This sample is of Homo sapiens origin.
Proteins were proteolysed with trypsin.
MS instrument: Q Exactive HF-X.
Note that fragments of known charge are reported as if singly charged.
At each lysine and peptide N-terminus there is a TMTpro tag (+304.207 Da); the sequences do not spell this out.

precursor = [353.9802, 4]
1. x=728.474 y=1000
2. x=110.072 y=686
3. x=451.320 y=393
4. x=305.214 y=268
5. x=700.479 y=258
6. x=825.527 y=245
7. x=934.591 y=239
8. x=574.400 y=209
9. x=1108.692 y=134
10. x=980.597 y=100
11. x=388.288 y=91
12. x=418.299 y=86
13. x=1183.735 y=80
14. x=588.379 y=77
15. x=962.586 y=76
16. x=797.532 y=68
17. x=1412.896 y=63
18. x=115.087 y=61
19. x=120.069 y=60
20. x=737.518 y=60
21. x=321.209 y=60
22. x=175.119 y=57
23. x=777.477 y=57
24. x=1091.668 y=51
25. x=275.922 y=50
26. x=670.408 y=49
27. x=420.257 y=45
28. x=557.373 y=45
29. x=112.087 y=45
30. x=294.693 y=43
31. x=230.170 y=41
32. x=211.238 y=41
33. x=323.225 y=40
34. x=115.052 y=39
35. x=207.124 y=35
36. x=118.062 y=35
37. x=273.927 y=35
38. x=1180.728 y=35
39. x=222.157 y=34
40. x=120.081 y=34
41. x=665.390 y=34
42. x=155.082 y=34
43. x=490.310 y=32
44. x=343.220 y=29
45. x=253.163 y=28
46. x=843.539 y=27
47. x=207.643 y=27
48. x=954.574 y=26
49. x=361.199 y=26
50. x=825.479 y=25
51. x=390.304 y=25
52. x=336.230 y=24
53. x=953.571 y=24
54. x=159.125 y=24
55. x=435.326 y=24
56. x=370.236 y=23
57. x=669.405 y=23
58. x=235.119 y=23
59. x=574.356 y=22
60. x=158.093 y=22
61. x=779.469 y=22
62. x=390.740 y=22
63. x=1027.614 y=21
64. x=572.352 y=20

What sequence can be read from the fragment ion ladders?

The precursor appears at m/z 353.9802 with charge 4+; its neutral mass is 1411.892 Da.

b-ion series, N-terminus onward, starting at 1.007 (a proton):
b1 418.299: +417.292 = L/I with the terminal +304.21
b2 574.400: +156.101 = R
b4 728.474: +154.074 = tentatively G + P, order unknown
b5 825.527: +97.053 = P
b6 962.586: +137.059 = H
What remains between the final b ion and the whole peptide (MH+, less water)? 432.30 = K(+304.21)

Putting the steps together: LR(154.074 Da)PHK. This is not a full sequence. L is written for L/I.

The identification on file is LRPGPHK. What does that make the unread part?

154.074: PG, 154.074 by calculation
Its calculated mass is 1411.891 Da, and the precursor gives 1411.892.

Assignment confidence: secure, 99%
Ion assignments: 110.072 is immonium H, 112.087 is immonium R-NH3, 155.082 is int. PG, 207.124 is int. PH-CO, 235.119 is int. PH, 294.693 is y2^2, 305.214 is intact tag, 336.230 is b3^2, 343.220 is y3^2, 390.304 is a1, 418.299 is b1, 420.257 is y5^2, 451.320 is y1, 557.373 is b2-NH3, 574.400 is b2, 588.379 is y2, 700.479 is a4, 728.474 is b4, 797.532 is a5, 825.527 is b5, 934.591 is a6, 962.586 is b6, 1412.896 is parent